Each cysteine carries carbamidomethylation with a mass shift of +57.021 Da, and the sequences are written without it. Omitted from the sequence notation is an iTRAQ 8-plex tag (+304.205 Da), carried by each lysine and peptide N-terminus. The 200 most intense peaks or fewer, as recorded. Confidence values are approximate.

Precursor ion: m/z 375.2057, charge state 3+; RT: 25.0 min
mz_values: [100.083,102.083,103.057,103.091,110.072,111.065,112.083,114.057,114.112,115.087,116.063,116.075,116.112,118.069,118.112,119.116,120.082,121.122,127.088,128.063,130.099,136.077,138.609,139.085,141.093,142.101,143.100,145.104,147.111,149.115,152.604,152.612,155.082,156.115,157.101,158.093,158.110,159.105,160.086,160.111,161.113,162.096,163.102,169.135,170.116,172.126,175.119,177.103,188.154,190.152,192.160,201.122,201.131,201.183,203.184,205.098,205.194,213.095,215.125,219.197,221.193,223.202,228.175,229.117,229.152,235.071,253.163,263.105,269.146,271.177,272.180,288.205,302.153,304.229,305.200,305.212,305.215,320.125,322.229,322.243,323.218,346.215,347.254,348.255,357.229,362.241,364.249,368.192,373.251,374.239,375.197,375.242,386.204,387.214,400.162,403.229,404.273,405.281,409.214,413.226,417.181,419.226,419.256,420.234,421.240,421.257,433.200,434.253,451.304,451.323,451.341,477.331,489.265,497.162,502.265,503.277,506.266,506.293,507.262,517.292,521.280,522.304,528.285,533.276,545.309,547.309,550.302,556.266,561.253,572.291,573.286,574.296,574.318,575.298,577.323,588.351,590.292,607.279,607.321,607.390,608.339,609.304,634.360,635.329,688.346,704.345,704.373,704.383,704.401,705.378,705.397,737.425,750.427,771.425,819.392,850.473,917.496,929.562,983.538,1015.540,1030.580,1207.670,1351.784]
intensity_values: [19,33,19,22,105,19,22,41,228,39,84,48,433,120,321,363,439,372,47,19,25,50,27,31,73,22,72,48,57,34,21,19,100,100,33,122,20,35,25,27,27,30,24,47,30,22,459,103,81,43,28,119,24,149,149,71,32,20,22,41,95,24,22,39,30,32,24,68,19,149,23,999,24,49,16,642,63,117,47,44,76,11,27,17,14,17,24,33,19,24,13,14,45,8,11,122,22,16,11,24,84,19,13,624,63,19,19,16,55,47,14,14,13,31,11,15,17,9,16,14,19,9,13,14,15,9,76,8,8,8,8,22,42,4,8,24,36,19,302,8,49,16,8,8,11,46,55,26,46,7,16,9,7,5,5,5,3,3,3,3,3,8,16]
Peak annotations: 288.205 = y2; 305.212 = intact tag; 420.234 = b1; 175.119 = y1; 116.112 = tag reporter; 121.122 = tag reporter; 119.116 = tag reporter; 118.112 = tag reporter; 607.321 = y5; 114.112 = tag reporter; 271.177 = y2-NH3; 158.093 = y1-NH3; 403.229 = y3; 201.122 = int(DL-CO); 320.125 = int(GFD); 177.103 = int(GF-CO); 155.082 = int(PG); 550.302 = y4; 205.098 = int(GF); 263.105 = int(FD); 421.240 = b1 13C; 704.373 = y6; 127.088 = int(PG-CO); 386.204 = y3-NH3; 574.318 = b3; 229.117 = int(DL); 590.292 = y5-NH3; 302.153 = int(PGF); 272.180 = y2-NH3 13C; 517.292 = b2; 533.276 = y4-NH3; 705.378 = y6 13C
Ranking:
#1 DPGFDLR (confident)
Chemical formula: C43[13C]7H78N13[15N]O15
Explained intensity: 59%
Source protein: Chromosome 11 open reading frame 54 (CD1H11orf54, A0ABI7XIT2)
Neutral mass: 1122.595 Da

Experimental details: organism=Felis catus. Experimental condition: time: 7 days post-infection. The proteins underwent trypsin digestion. Instrument: TripleTOF 5600.